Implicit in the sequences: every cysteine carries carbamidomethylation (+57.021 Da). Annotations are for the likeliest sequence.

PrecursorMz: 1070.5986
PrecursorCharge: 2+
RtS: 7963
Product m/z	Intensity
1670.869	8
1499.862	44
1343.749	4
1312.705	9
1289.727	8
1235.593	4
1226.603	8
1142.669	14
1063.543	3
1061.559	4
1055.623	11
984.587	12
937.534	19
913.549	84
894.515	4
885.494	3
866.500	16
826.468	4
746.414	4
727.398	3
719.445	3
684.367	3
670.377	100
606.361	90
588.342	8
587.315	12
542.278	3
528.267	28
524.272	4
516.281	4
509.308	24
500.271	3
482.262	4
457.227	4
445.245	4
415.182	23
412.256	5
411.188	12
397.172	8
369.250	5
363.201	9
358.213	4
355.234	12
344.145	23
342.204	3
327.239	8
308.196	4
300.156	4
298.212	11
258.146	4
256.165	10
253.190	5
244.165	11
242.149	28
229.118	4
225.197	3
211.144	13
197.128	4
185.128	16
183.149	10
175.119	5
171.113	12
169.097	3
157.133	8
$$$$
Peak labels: y2 +PK at 244.165; y4 +PA at 412.256; y5 +P at 509.308; y6 +P at 606.361; y7 +L at 719.445; y9 +PP at 913.549; y10 +A at 984.587; y11 +A at 1055.623; y13 +FS at 1289.727; y15 +PL at 1499.862; b2 +AL at 185.128; b3 +I at 298.212; b5 +DD at 528.267; a2 at 157.133; a5 at 500.271; int AP at 169.097; int LP-CO at 183.149; int LP at 211.144; int ID at 229.118; int PPL at 308.196; int LID at 342.204; int IDD at 344.145; int PLF at 358.213; int PPPA at 363.201; int PLFS at 445.245; int LIDD at 457.227; int PLFSA at 516.281; int PLFSAA at 587.315
Hits:
1) ALIDDLPLFSAAPPLPPPAPK (0.90)
Modifications: none; Molecular formula: C103H162N22O27; Precursor error: -7.2 ppm; Share of listed intensity explained: 55%; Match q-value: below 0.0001; Protein match: DNA mismatch repair protein MutS (mutS, Q5LWH0); Residues: 824-844; Neutral mass: 2139.183 Da
Probably co-isolated: VAALLSGDVDFIAPVPPTDLK, charge 2, m/z 1069.59; its peaks: b2 at 171.113; b3 at 242.149; b4 at 355.234; y6 at 670.377; b8 at 727.398; b9 at 826.468; y8 at 866.500; y9 at 937.534; y16 at 1670.869

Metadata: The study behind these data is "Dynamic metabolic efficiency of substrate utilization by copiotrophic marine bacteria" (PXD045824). Organisms in this study: Alteromonas macleodii and Ruegeria pomeroyi DSS-3. Sample details: strain: DSS-3; material: cells; medium: acetate. The enzyme used for digestion was trypsin. For these measurements the instrument was Orbitrap Fusion.